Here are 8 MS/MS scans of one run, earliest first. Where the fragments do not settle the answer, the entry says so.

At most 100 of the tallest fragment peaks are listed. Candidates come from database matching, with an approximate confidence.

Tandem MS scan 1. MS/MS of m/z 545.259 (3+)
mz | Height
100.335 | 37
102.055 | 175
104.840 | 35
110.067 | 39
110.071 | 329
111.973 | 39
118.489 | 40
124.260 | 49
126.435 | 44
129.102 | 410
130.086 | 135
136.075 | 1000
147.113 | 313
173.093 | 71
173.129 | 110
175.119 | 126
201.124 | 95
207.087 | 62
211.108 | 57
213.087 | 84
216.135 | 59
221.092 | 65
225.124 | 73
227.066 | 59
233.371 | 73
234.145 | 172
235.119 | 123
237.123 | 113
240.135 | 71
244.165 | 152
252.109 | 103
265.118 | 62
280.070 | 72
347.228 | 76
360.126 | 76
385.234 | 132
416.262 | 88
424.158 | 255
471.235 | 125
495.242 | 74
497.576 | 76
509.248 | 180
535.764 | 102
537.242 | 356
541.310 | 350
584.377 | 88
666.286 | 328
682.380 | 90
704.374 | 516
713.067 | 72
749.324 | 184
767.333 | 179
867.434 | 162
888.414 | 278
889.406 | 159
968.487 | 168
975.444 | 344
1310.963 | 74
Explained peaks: y1 = 147.113 | y2 = 234.145 | y3 = 347.228 | y5 = 541.310 | y6 = 704.374 | y7 = 867.434 | y8 = 968.487 | b2 = 252.109 | b4 = 424.158 | b5 = 537.242 | b6 = 666.286 | b7 = 767.333 | y1-H2O = 129.102 | y1-NH3 = 130.086 | y2-H2O = 216.135 | b7-H2O = 749.324 | a5 = 509.248 | int. LS-CO = 173.129 | int. LS = 201.124 | int. YG = 221.092 | int. TY-CO = 237.123 | int. TY = 265.118 | int. YGHL = 471.235 | imm E = 102.055 | imm H = 110.071 | imm Y = 136.075
Peptide call: HNN(deam)GLETYYGHLSK (confidence 0.95)
Modifications: deamidation on N3 | Chemical formula: C72H104N20O24 | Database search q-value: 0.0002 | Order not fixed by the main ion series: H1-N2, N3-G4, G10-H11

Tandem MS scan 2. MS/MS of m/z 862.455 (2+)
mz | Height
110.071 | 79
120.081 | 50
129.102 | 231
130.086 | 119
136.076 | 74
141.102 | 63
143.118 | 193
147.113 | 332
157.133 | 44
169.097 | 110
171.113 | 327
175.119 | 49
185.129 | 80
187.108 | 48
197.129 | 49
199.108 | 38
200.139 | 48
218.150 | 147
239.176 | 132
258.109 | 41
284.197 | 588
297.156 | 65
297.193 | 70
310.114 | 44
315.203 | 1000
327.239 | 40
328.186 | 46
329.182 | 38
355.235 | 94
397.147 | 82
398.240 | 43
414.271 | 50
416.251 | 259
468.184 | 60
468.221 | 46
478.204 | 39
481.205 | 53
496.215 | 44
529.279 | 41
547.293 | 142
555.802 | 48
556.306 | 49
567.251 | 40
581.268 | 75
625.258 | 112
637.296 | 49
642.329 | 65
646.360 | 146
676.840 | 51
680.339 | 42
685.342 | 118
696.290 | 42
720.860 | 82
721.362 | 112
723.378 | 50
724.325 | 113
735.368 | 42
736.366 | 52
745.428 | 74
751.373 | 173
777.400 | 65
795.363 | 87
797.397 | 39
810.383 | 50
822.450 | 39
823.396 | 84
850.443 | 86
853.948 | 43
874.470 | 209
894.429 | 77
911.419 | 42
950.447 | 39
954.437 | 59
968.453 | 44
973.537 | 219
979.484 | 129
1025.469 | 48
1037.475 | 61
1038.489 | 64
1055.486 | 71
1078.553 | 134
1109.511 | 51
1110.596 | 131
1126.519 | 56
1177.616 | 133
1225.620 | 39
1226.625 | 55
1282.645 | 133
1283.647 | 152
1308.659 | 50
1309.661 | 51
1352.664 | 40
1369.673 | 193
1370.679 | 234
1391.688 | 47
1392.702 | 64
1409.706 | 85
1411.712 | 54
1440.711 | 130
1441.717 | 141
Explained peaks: y1 = 147.113 | y2 = 218.150 | y3 = 315.203 | y4 = 416.251 | y5 = 547.293 | y6 = 646.360 | y7 = 745.428 | y8 = 874.470 | y9 = 973.537 | y10 = 1110.596 | y10++ = 555.802 | y11 = 1225.620 | y12 = 1282.645 | y13 = 1369.673 | y13++ = 685.342 | y14 = 1440.711 | y14++ = 720.860 | y15++ = 777.400 | b2 = 171.113 | b3 = 284.197 | b4 = 355.235 | b8 = 751.373 | b9 = 850.443 | b10 = 979.484 | b11 = 1078.553 | b12 = 1177.616 | b13 = 1308.659 | b14 = 1409.706 | y1-H2O = 129.102 | y1-NH3 = 130.086 | y2-H2O = 200.139 | y3-H2O = 297.193 | y4-H2O = 398.240 | y5-H2O = 529.279 | b14-H2O = 1391.688 | a2 = 143.118 | a4 = 327.239 | a8 = 723.378 | a9 = 822.450 | parent-NH3++ = 853.948 | int. PA-CO = 141.102 | int. LA-CO = 157.133 | int. PA = 169.097 | int. LA = 185.129 | int. TP = 199.108 | int. GN(deam)H = 310.114 | int. VEV = 328.186 | int. LASG = 329.182 | int. SGN(deam)H = 397.147 | int. N(deam)HVE = 481.205 | imm H = 110.071 | y10++ isotope = 556.306 | y14++ isotope = 721.362 | y11 isotope = 1226.625 | y12 isotope = 1283.647 | b13 isotope = 1309.661 | y13 isotope = 1370.679 | b14-H2O isotope = 1392.702 | y14 isotope = 1441.717
Peptide call: GLLASGN(deam)HVEVVMTPAK (confidence 0.99)
Modifications: deamidation on N7 | Chemical formula: C75H126N20O24S | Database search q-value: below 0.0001 | Order not fixed by the main ion series: G1-L2

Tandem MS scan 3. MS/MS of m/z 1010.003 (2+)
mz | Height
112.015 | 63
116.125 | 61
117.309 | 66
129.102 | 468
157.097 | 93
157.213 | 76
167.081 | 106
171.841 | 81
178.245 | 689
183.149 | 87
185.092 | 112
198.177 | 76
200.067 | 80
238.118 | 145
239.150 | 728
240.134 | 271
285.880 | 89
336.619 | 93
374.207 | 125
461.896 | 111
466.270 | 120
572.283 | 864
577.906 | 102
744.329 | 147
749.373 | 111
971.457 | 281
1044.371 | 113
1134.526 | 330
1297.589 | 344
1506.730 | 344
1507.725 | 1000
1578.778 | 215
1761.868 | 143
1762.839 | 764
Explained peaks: y4 = 572.283 | y6 = 744.329 | y8 = 971.457 | y9 = 1134.526 | y10 = 1297.589 | y12 = 1507.725 | y13 = 1578.778 | y15 = 1762.839 | b2-H2O = 239.150 | b2-NH3 = 240.134 | int. PS-CO = 157.097 | int. PS-H2O = 167.081 | int. PS = 185.092 | int. PLY = 374.207 | int. PSAPL = 466.270
Peptide call: QKPSAPLYYNLGN(deam)AYYR (confidence 0.99)
Modifications: deamidation on N13 | Chemical formula: C94H135N23O27 | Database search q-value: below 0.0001 | Order not fixed by the main ion series: Q1-K2, P3-S4, P6-L7, N10-L11, G12-N13, A14-R17

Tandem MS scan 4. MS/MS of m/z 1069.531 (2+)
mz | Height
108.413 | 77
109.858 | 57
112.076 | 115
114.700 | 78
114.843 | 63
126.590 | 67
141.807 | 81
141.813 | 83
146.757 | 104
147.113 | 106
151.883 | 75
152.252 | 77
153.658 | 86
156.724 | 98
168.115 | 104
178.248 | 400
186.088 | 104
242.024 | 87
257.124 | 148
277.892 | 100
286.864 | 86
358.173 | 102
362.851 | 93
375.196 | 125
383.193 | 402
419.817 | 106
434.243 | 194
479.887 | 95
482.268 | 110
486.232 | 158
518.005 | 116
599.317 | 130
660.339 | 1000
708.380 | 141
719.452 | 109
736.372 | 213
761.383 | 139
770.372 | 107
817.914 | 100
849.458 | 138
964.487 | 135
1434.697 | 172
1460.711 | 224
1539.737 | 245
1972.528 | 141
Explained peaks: y1 = 147.113 | y3 = 434.243 | y5 = 660.339 | y6 = 761.383 | y13 = 1539.737 | y13++ = 770.372 | b2 = 186.088 | b3 = 257.124 | b4 = 358.173 | b5 = 486.232 | b6 = 599.317 | b7 = 736.372 | b8 = 849.458 | b9 = 964.487 | y14-H2O++ = 817.914 | b14-H2O = 1460.711 | a7 = 708.380 | int. PEK(fo) = 383.193
Peptide call: NAATQIHLDADNLTPEK(fo)MK (confidence 0.90)
Modifications: formylation on K17 | Chemical formula: C90H148N26O32S | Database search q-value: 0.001 | Order not fixed by the main ion series: N1-A2, A10-L13, P15-E16, K17-M18

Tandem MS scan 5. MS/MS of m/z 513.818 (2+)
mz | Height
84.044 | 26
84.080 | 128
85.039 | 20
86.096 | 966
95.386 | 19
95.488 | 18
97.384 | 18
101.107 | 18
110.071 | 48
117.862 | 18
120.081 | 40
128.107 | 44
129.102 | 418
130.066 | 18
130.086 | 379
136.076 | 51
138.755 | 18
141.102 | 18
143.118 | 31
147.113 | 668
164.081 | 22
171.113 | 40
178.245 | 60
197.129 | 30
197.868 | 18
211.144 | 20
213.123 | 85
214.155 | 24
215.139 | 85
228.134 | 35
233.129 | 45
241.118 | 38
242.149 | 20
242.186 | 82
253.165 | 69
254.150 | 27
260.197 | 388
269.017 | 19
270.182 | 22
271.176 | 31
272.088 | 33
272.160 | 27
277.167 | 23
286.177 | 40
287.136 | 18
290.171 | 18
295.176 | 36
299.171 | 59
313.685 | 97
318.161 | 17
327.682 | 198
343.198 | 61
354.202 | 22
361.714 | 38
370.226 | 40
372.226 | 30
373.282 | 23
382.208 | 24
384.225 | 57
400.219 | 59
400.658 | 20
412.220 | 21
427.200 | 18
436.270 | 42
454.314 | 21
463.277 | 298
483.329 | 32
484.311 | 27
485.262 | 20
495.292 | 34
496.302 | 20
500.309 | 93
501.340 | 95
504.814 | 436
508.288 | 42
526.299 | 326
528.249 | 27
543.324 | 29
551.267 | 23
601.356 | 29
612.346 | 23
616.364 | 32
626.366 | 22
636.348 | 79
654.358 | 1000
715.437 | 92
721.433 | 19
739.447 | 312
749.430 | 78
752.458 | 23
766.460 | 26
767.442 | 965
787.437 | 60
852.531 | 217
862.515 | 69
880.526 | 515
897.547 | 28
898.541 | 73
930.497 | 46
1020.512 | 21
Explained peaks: y1 = 147.113 | y2 = 260.197 | y3 = 373.282 | y4 = 501.340 | y5 = 616.364 | y6 = 715.437 | y7++ = 436.270 | b4 = 526.299 | b5 = 654.358 | b5++ = 327.682 | b6 = 767.442 | b6++ = 384.225 | b7 = 880.526 | y1-H2O = 129.102 | y1-NH3 = 130.086 | y2-H2O = 242.186 | y4-H2O = 483.329 | y4-NH3 = 484.311 | b2-NH3 = 295.176 | b4-H2O = 508.288 | b5-H2O = 636.348 | b6-H2O = 749.430 | b7-H2O = 862.515 | a1 = 128.107 | a5 = 626.366 | a6 = 739.447 | a7 = 852.531 | parent-H2O++ = 504.814 | int. QI-CO = 214.155 | int. QI = 242.149 | imm Q-NH3 = 84.044 | imm K-NH3 = 84.080 | imm L/I = 86.096 | imm K = 101.107
Peptide call: (ac)-LRVDQILK (confidence 0.90)
Modifications: acetylation on the N-terminus | Chemical formula: C46H83N13O13 | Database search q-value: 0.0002 | Order not fixed by the main ion series: none

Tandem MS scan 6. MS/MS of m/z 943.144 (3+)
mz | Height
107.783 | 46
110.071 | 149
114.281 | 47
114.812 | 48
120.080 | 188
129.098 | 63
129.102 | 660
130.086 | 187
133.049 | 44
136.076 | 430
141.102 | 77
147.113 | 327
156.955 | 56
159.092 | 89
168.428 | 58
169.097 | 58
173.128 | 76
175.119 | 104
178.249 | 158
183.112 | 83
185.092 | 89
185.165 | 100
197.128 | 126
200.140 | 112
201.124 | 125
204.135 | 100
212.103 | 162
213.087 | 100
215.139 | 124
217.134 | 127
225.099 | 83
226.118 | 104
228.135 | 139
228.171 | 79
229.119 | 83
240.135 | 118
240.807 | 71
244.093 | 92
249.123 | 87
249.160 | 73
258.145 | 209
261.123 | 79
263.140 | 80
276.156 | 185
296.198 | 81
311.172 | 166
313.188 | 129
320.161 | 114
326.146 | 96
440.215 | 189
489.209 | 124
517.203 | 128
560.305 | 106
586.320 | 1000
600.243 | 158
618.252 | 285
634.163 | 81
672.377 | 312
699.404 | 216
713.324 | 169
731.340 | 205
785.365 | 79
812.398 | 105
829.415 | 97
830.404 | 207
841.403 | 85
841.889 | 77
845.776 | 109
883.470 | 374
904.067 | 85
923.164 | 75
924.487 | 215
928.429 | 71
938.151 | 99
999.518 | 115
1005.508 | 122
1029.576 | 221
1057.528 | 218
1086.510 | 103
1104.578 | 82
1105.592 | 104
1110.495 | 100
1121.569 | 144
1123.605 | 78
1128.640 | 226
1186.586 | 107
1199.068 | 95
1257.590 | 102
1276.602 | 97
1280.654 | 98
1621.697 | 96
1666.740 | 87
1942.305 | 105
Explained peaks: y1 = 147.113 | y2 = 276.156 | y5 = 586.320 | y6 = 699.404 | y8 = 1029.576 | y9 = 1128.640 | y17++ = 999.518 | y19++ = 1105.592 | y22+++ = 845.776 | b4 = 517.203 | b5 = 618.252 | b6 = 731.340 | b7 = 830.404 | b9 = 1057.528 | b19++ = 1121.569 | y1-H2O = 129.102 | y1-NH3 = 130.086 | y2-H2O = 258.145 | y7-H2O = 883.470 | b5-H2O = 600.243 | b6-H2O = 713.324 | b7-H2O = 812.398 | b15-H2O++ = 841.403 | b15-NH3++ = 841.889 | a4 = 489.209 | int. TI-H2O = 197.128 | int. NL-CO = 200.140 | int. VE-CO = 201.124 | int. PN = 212.103 | int. TI = 215.139 | int. SH = 225.099 | int. NL = 228.135 | int. VK = 228.171 | int. VE = 229.119 | int. QD = 244.093 | int. PNV = 311.172 | int. SHT = 326.146 | int. PNVE = 440.215 | imm H = 110.071 | imm Y = 136.076 | imm W = 159.092
Peptide call: YESHTIVNLQDGDNIVKW(ox)IPNVEK (confidence 0.40)

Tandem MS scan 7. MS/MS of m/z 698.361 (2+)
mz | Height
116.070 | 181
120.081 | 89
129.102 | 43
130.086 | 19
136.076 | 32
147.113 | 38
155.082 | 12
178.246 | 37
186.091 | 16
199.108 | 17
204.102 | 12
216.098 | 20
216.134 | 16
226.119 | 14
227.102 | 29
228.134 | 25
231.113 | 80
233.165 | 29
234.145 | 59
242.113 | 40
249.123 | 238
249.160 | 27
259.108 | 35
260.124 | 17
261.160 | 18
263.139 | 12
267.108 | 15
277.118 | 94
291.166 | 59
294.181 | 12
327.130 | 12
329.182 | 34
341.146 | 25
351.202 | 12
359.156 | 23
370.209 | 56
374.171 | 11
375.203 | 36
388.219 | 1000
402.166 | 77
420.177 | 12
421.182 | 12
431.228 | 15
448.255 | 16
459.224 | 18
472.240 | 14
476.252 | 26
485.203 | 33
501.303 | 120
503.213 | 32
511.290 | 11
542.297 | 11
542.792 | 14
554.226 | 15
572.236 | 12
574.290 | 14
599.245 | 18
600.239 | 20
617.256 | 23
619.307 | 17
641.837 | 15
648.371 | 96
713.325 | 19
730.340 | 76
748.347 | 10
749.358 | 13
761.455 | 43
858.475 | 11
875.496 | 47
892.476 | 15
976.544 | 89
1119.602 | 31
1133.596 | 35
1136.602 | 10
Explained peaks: y1 = 147.113 | y2 = 234.145 | y3 = 291.166 | y4 = 388.219 | y5 = 501.303 | y6 = 648.371 | y7 = 761.455 | y8 = 875.496 | y9 = 976.544 | y10 = 1119.602 | b2 = 277.118 | b3 = 420.177 | b6 = 748.347 | y1-H2O = 129.102 | y1-NH3 = 130.086 | y2-H2O = 216.134 | y4-H2O = 370.209 | y8-NH3 = 858.475 | b2-H2O = 259.108 | b3-H2O = 402.166 | b4-H2O = 503.213 | b5-H2O = 617.256 | b6-H2O = 730.340 | a2 = 249.123 | int. PG = 155.082 | int. TN = 216.098 | int. NL = 228.134 | int. LF-CO = 233.165 | int. PGS = 242.113 | int. LF = 261.160 | int. TNL = 329.182 | int. E(me)TN-H2O = 341.146 | int. E(me)TN = 359.156 | int. NLF = 375.203 | int. E(me)TNL = 472.240 | int. TNLF = 476.252 | imm F = 120.081
Peptide call: EFE(me)TNLFIPGSK (confidence 0.90)
Modifications: methylation on E3 | Chemical formula: C65H98N14O20 | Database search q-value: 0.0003 | Order not fixed by the main ion series: E1-F2

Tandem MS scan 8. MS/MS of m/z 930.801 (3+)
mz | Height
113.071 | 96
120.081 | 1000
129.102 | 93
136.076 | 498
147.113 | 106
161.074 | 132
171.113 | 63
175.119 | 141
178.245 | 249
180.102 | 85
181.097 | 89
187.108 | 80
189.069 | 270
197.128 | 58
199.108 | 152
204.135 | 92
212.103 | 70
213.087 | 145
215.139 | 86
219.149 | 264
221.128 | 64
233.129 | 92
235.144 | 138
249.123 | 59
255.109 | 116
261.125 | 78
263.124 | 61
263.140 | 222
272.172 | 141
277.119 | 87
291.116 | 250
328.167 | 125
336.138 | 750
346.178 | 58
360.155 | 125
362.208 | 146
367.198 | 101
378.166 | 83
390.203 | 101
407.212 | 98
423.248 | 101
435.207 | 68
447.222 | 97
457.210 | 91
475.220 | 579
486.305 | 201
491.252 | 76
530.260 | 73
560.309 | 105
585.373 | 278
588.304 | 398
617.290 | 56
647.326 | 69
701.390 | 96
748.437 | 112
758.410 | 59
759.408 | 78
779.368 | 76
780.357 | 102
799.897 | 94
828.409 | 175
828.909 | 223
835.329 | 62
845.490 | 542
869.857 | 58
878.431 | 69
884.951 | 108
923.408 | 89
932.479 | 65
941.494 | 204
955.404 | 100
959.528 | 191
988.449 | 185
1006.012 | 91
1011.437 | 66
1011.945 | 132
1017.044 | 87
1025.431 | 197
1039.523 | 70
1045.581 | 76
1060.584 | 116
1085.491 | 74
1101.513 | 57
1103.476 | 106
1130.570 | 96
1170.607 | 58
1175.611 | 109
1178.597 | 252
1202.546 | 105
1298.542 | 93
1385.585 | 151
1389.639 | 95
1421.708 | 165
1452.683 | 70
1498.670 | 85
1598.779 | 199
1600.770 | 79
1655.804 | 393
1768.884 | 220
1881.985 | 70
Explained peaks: y1 = 147.113 | y2 = 204.135 | y3 = 367.198 | y4 = 530.260 | y5 = 617.290 | y6 = 780.357 | y8 = 988.449 | y9 = 1103.476 | y10 = 1202.546 | y13 = 1598.779 | y13++ = 799.897 | y14 = 1655.804 | y14++ = 828.409 | y15 = 1768.884 | y15++ = 884.951 | y16 = 1881.985 | y16++ = 941.494 | y20++ = 1178.597 | b2 = 189.069 | b3 = 336.138 | b4 = 435.207 | b18++ = 1006.012 | y1-H2O = 129.102 | y2-NH3 = 187.108 | y16-H2O++ = 932.479 | a2 = 161.074 | a4 = 407.212 | int. PTF-H2O = 328.167 | int. PTF = 346.178 | int. TFE-H2O = 360.155 | int. TFE = 378.166 | int. FEI = 390.203 | int. PTFE = 475.220 | int. TFEI = 491.252 | int. PTFEI = 588.304 | int. PTFEII = 701.390 | imm F = 120.081 | imm Y = 136.076 | y14++ isotope = 828.909
Peptide call: GMFVPTFEIIGPIK(cm)VDHAYSYYGK (confidence 0.70)

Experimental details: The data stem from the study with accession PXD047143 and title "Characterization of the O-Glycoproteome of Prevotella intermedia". The sample derives from Prevotella intermedia ATCC 25611 = DSM 20706. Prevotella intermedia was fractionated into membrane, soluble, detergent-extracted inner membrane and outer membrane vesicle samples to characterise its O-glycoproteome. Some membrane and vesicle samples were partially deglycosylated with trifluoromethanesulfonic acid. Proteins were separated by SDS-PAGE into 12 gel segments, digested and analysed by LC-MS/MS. Recorded for this sample: strain: ATCC 25611. Protease: trypsin. The experiment used Orbitrap Fusion Lumos as its mass spectrometer.